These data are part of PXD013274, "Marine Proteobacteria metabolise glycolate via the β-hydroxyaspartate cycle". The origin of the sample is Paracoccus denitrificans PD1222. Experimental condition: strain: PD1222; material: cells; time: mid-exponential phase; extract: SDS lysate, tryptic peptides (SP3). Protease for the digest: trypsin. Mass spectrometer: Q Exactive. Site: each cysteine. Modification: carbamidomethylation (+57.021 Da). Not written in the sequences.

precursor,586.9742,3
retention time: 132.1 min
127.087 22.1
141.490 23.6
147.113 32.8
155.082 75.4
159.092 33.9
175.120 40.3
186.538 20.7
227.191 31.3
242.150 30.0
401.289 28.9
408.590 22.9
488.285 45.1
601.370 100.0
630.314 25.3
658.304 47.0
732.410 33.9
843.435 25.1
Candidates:
#1 GPMLMGALQQMLNQVK	0.90
Mods: none; Formula: C75H131N21O21S3; Precursor mass error: +1.0 ppm; Share of listed intensity explained: 68%; Cleavages seen: 6 of 15; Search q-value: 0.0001; Source protein: Iron-sulfur cluster carrier protein (Pden_0581, A1AZJ9); Organism: Paracoccus denitrificans; Order not fixed by the main ion series: G1-P2, M3-A7, L8-Q10, N13-V15
Matched peaks: 601.370 = y5+ | 155.082 = b2+ | 658.304 = b7+ | 488.285 = y4+ | 732.410 = y6+ | 147.113 = y1+ | 242.150 = internal LQ | 630.314 = a7+ | 843.435 = y7-NH3+ | 127.087 = a2+